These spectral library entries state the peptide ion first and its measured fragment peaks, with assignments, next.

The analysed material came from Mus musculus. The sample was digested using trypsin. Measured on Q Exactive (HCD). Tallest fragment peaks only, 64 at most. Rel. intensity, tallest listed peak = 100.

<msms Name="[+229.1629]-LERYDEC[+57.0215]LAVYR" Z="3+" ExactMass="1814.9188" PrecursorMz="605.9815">
<Mz>102.055 110.072 112.087 115.087 116.071 120.081 133.043 136.076 158.092 158.117 175.119 185.129 186.153 188.160 206.092 226.119 230.170 235.144 314.703 315.259 321.155 323.708 331.218 338.182 343.254 345.159 359.213 365.148 376.275 405.240 417.756 437.250 451.184 453.748 458.281 463.307 472.296 508.287 515.832 518.270 553.281 576.392 580.355 584.286 598.285 607.878 611.371 621.372 635.324 640.826 641.331 648.881 654.827 690.344 690.846 716.364 781.401 787.405 829.905 830.406 889.458 910.446 1025.469 1053.580</Mz>
<rel>14 43 16 14 14 16 12 97 26 10 85 7 7 8 22 9 100 9 15 8 22 7 8 15 18 7 12 23 32 8 18 11 14 55 8 7 16 28 9 7 10 8 10 14 31 20 24 14 9 16 22 8 21 22 26 8 15 8 10 13 11 23 8 8</rel>
<ann>"imm(E)" "" "imm(R-NH3)" "" "" "" "imm(C(cam))" "imm(Y)" "y1-NH3" "" "y1" "int LA" "" "" "" "" "whole tag" "" "b3++" "a1" "y2-NH3" "" "" "y2" "b1" "int C[+57.0215]LA" "" "" "" "" "" "y3" "" "b5++" "" "" "b2" "y4" "" "b6++" "" "" "" "" "b7++" "" "b3-NH3" "y5" "" "" "" "" "b8++" "b9++" "b9++ 13C" "" "y6" "" "" "" "b5-NH3" "y7" "y8" ""</ann>
</msms>
Posterior probability: 99%

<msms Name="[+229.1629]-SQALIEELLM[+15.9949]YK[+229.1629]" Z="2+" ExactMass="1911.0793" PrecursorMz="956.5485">
<Mz>102.784 110.072 120.081 136.076 173.150 175.119 175.156 176.160 186.153 188.160 197.128 199.180 230.170 243.133 259.092 273.212 289.208 299.191 301.243 313.244 317.202 334.229 372.177 376.275 416.261 417.266 427.250 433.084 445.261 488.303 516.298 539.339 595.351 596.364 601.386 622.376 629.382 669.377 686.371 714.470 735.461 742.466 843.519 848.547 871.508 916.038 924.044 924.548 972.555 977.589 1000.550 1106.633 1113.636 1219.715 1220.715 1226.716 1309.754 1332.796 1403.843 1455.084 1477.904 1690.953 1693.953 1922.406</Mz>
<rel>3 6 6 5 3 3 6 8 3 8 2 2 100 2 5 11 9 3 3 2 23 6 3 42 2 10 7 3 44 22 67 37 2 2 12 45 66 2 2 5 21 25 2 12 21 6 2 55 6 9 27 10 23 6 6 8 6 2 2 2 2 6 5 2</rel>
<ann>"" "" "" "imm(Y)" "" "" "" "" "" "" "" "" "whole tag" "int IE" "int EE" "" "a1" "" "" "" "b1" "" "int IEE" "y1" "" "a2" "b2-H2O" "" "b2" "a3" "b3" "y2" "" "" "a4" "y3-CH4SO" "b4" "" "y3" "a5" "y4-CH4SO" "b5" "a6" "y5-CH4SO" "b6" "" "" "precursor-CH4SO++" "a7" "y6-CH4SO" "b7" "y7-CH4SO" "b8" "y8-CH4SO" "y8-CH4SO 13C" "b9" "b10-CH4SO" "y9-CH4SO" "y10-CH4SO" "" "" "" "" ""</ann>
</msms>
Posterior probability: 99%

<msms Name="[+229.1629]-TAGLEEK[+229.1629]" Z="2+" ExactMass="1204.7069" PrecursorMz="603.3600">
<Mz>102.055 110.072 116.071 136.076 143.118 155.082 157.097 158.092 158.118 167.081 173.150 175.119 175.156 185.092 186.153 188.160 217.082 224.103 230.170 237.134 245.077 252.145 287.192 295.152 303.223 312.177 330.234 331.218 343.209 354.711 358.229 374.260 376.276 383.221 402.255 411.246 458.237 459.276 487.272 505.319 524.330 544.364 572.362 594.356 611.362 622.339 634.361 650.335 701.402 708.414 747.443 765.361 765.436 804.468 830.445 836.472 848.457 875.501 894.403 976.551 1030.573 1047.589 1048.588 1050.594</Mz>
<rel>17 15 5 23 14 6 7 4 6 6 7 38 9 9 5 11 8 5 100 5 8 5 6 5 7 13 10 18 8 12 21 5 30 5 10 23 4 24 43 19 19 4 11 8 26 7 11 24 15 18 5 30 14 9 9 9 4 11 21 8 4 9 24 23</rel>
<ann>"imm(E)" "" "" "" "" "" "" "" "" "" "" "" "" "" "" "" "" "" "whole tag" "" "" "" "" "" "a1" "" "" "b1" "" "" "" "a2" "y1" "" "b2" "" "" "b3" "" "y2" "" "a4" "b4" "precursor-H2O++" "" "" "y3" "" "b5" "" "y4" "" "" "y5" "b6" "" "" "y6" "" "" "" "" "" ""</ann>
</msms>
Posterior probability: 99%

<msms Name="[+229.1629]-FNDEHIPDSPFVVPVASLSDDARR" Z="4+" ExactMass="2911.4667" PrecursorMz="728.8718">
<Mz>101.071 110.072 120.081 136.076 169.134 175.119 181.097 183.113 185.092 193.097 197.129 200.139 213.087 217.134 221.092 221.103 230.170 236.103 245.128 249.098 264.098 267.109 272.136 281.124 289.162 292.129 300.119 314.150 332.160 344.197 349.151 376.275 377.239 392.156 402.257 422.711 431.229 436.709 452.225 482.247 491.225 499.273 517.284 523.262 593.812 606.308 624.310 643.352 707.356 723.379 735.351 814.947 815.445 844.412 852.421 858.458 872.410 964.498 965.503 985.495 1012.506 1064.574 1065.577 1169.596</Mz>
<rel>9 99 9 100 5 30 4 4 7 18 4 4 15 8 15 8 9 6 15 10 47 13 6 17 9 38 11 6 9 14 16 4 5 48 6 12 5 34 12 5 22 4 6 13 16 59 19 5 9 15 69 4 6 7 18 17 20 7 26 4 6 5 6 5</rel>
<ann>"" "imm(H)" "imm(F)" "" "" "y1" "" "" "" "" "" "" "" "" "" "" "whole tag" "" "" "" "" "" "" "" "" "" "int PDS" "int SPF-H2O" "int SPF" "int PFV" "" "" "b1" "" "y3" "" "int SPFV" "b5++" "" "" "" "y4-H2O" "y4" "" "y11++" "b3" "" "y12++" "a4" "" "b4" "y15++" "y15++ 13C" "a5" "" "y16++" "b5" "y18++" "" "b6" "" "" "" "y11-NH3"</ann>
</msms>
Posterior probability: 99%